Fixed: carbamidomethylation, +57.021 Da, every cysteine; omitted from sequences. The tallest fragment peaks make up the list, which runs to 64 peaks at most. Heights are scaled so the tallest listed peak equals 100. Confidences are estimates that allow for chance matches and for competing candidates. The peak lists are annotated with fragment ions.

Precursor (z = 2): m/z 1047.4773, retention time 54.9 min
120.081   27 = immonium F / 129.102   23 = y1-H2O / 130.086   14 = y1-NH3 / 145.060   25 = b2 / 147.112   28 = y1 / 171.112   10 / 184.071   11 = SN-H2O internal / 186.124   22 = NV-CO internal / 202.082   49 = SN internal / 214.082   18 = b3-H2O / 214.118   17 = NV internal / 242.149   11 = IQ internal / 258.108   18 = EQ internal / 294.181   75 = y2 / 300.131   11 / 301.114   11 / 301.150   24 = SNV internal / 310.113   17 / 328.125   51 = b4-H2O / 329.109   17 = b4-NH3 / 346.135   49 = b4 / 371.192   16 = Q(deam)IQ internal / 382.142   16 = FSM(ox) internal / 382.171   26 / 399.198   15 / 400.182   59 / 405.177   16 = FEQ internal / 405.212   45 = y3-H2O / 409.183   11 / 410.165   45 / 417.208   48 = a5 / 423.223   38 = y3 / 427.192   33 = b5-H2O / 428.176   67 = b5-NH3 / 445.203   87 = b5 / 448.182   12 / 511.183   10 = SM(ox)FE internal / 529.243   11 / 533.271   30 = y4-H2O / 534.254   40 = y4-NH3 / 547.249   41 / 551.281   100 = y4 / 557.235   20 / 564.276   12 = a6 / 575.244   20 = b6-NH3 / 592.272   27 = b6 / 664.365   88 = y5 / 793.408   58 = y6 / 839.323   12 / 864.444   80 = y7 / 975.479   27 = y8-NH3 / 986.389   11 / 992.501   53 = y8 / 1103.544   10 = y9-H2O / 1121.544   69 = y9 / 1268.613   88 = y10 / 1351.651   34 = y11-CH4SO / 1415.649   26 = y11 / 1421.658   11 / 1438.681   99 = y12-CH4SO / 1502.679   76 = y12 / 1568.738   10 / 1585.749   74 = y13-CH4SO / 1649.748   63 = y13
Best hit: GSSNVFSM(ox)FEQAQ(deam)IQEFK
How sure: near certain
Modified residues: oxidation on M8 and deamidation on Q13
Formula: C92H136N22O32S
Matched intensity: 85%
Protein match: Myosin regulatory light chain 2, atrial isoform (MYL7, Q01449)
Protein positions: 21-38
Order not shown by the fragments: G1-S2, S3-N4

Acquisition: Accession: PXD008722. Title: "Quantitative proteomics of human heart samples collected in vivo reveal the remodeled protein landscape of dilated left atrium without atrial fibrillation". Sample organism: Homo sapiens. Sample conditions: material: right atrium biopsy; clinical group: mitral valve regurgitation; fraction: 11. Protease for the digest: trypsin. The measurements used Q Exactive as the mass spectrometer and HCD for fragmentation.